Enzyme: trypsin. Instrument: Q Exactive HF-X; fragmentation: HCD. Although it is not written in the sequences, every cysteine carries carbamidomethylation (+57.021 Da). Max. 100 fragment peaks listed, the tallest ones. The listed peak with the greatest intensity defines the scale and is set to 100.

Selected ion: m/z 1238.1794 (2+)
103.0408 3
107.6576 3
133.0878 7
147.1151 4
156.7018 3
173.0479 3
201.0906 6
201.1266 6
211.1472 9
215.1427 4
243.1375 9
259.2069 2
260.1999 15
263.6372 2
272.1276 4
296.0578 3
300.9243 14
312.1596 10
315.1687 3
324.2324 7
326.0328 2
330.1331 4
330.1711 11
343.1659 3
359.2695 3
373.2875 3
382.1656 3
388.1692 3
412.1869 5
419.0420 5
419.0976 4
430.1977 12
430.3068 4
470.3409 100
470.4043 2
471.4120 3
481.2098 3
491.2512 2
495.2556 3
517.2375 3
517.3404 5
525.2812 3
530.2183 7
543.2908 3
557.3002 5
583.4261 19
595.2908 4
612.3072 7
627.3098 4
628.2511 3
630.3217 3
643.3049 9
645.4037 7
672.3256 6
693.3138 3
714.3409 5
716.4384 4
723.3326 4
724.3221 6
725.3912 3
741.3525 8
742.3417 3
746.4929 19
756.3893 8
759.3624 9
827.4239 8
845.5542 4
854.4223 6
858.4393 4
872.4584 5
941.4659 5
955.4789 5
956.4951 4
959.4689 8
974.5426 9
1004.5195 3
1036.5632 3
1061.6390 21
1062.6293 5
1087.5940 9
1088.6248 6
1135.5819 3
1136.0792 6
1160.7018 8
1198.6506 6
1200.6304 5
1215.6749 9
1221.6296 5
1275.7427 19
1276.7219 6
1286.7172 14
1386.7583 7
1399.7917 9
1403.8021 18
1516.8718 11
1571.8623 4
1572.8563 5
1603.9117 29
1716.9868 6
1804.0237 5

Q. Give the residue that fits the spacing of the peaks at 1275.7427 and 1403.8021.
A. The gap amounts to 128.0594; the matching residue is glutamine (Q) at residue mass 128.0586.

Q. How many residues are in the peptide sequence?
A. Residue count: 22.

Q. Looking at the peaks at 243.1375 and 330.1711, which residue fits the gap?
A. The spacing of 87.0336 matches serine (S), whose residue mass is 87.0320.

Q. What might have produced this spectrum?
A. IESLNDSLSLQDVSEVYLPLIK, 0.99

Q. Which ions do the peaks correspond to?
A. 147.1151 -> y1; 260.1999 -> y2; 373.2875 -> y3; 470.3409 -> y4; 583.4261 -> y5; 746.4929 -> y6; 845.5542 -> y7; 1061.6390 -> y9; 1160.7018 -> y10; 1275.7427 -> y11; 1403.8021 -> y12; 1516.8718 -> y13; 1603.9117 -> y14; 1716.9868 -> y15; 1804.0237 -> y16; 243.1375 -> b2; 330.1711 -> b3; 557.3002 -> b5; 672.3256 -> b6; 759.3624 -> b7; 872.4584 -> b8; 959.4689 -> b9; 1200.6304 -> b11; 1386.7583 -> y12-NH3; 312.1596 -> b3-H2O; 741.3525 -> b7-H2O; 742.3417 -> b7-NH3; 854.4223 -> b8-H2O; 941.4659 -> b9-H2O; 215.1427 -> a2; 201.1266 -> int SL; 211.1472 -> int LP; 315.1687 -> int SLN; 324.2324 -> int LPL; 343.1659 -> int LND; 430.1977 -> int SLND

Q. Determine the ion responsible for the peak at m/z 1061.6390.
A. It is y9 at m/z 1061.6390: the last 9 residues (SEVYLPLIK), charge 1+.

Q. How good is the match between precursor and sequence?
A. Theory gives m/z 1238.1651; the error is then +11.6 ppm.

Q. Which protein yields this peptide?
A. Pantothenate kinase (coaA, A0A1D2KVT5, Brochothrix thermosphacta), residues 33 to 54.

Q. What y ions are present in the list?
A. y1, y2, y3, y4, y5, y6, y7, y9, y10, y11, y12, y13, y14, y15 and y16.